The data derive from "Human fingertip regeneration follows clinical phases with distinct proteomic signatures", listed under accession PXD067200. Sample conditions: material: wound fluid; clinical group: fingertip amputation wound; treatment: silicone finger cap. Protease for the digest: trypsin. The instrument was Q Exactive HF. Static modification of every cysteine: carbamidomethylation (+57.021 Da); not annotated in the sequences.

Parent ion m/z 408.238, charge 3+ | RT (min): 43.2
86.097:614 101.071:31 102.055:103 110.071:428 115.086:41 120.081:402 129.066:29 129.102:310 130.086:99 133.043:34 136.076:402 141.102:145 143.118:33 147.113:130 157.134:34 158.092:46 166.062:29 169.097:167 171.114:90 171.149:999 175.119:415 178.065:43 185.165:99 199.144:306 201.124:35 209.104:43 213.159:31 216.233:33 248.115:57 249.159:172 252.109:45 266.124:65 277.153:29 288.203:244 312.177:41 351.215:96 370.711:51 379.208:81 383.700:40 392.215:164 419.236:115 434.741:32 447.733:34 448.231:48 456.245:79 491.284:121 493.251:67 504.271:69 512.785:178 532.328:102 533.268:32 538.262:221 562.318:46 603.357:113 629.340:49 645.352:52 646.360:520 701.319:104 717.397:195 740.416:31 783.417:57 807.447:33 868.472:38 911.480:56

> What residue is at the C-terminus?
Residue: arginine (R).

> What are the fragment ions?
imm(L/I)	86.10
GA-CO internal	101.07
imm(H)	110.07
GA internal	129.07
LG-CO internal	143.12
y(1)-NH3	158.09
LG internal	171.11
a(2)	171.15
y(1)	175.12
VL-CO internal	185.17
b(2)	199.14
LS internal	201.12
AH internal	209.10
VL internal	213.16
HN internal	252.11
GAH internal	266.12
LGAH internal	379.21
y(6)-NH3++	383.70
y(6)++	392.22
y(3)	419.24
y(8)-NH3++	447.73
y(8)++	456.25
y(9)-NH3++	504.27
y(9)++	512.79
y(10)++	562.32
y(5)-NH3	629.34
y(5)	646.36
y(6)	783.42
y(8)	911.48

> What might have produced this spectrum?
VVLGAHNLSR(+0.98)R
Confidence: probable, 90%